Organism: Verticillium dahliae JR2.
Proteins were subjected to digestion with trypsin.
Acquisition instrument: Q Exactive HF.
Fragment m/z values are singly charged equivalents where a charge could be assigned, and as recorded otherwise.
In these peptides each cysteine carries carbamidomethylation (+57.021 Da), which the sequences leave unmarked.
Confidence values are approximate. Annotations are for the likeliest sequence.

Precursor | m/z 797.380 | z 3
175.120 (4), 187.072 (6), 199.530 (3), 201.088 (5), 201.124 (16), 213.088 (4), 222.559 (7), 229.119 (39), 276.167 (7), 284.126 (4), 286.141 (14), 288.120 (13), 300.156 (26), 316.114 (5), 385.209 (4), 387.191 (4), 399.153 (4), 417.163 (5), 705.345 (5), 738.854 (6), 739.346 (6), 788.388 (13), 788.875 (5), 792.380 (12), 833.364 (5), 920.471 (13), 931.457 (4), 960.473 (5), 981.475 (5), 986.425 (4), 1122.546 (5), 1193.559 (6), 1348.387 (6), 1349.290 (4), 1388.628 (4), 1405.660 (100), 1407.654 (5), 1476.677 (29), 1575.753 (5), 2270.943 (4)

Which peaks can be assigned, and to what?
mz,ion
175.12,y1
187.07,internal DA
201.09,internal AE
201.12,a2
213.09,internal PD
229.12,b2
276.17,y2
284.13,internal APD
286.14,internal GEV
288.12,internal ETG
300.16,b3
316.11,internal DAE
385.21,internal GEVV
387.19,internal TGEV
417.16,internal DAET
705.35,y6
738.85,y14^2
788.39,y15^2
792.38,y7
920.47,y8
981.48,y19^2
1122.55,y10
1193.56,y11
1388.63,y13-17
1405.66,y13
1476.68,y14
1575.75,y15

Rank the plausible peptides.
IDAETGEVVAPDASDKSTAQETR
Confidence: 99%
Close rivals: none close

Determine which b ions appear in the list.
b2 and b3.

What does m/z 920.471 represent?
The peak at m/z 920.471 is the ion y8, which here means the last 8 residues (KSTAQETR), charge 1+.

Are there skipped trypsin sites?
The count is 1, after K16.